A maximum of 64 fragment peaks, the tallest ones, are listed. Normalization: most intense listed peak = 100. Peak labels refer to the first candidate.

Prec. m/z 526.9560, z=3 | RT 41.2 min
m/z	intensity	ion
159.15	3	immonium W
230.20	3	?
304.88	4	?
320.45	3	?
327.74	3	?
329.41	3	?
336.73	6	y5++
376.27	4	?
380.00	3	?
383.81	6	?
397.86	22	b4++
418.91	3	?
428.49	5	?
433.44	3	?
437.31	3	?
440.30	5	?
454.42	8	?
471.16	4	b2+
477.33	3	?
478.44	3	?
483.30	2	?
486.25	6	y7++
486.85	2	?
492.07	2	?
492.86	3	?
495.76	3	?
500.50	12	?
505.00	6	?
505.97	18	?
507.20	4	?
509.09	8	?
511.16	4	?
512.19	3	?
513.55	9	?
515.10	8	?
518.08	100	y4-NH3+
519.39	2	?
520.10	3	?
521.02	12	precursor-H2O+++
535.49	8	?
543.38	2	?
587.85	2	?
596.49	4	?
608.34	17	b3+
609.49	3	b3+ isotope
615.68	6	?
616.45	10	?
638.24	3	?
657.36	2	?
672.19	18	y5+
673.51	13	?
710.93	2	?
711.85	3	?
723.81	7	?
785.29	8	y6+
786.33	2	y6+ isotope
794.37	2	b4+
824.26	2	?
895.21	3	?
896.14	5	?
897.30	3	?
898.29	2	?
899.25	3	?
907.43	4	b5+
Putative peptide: [+229.1629]-LQHWIHSC[+57.0215]LR - probable, 95%
Elemental formula: C68[13C]4H112N21[15N]O16S | Calculated mass: 1577.8452 Da | Explained intensity: 47% | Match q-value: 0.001 | Protein: 1-phosphatidylinositol 4,5-bisphosphate phosphodiesterase delta-1 (PLCD1, P51178) | Taxon: Homo sapiens | Neutral mass: 1577.846 Da | Order not fixed by the main ion series: L1-Q2, H6-R10

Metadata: The sample material stems from Homo sapiens. Recorded for this sample: run type: fraction series; material: hiPSC-derived pancreatic endocrine cells and adult pancreatic islets (mixed in TMT pool); extract: basic pH reversed-phase peptide fraction. Peptides were generated by digestion with trypsin. Tandem mass spectra were obtained on Orbitrap Fusion by means of CID fragmentation. Fragment masses are of low resolution, good to about 0.5 m/z.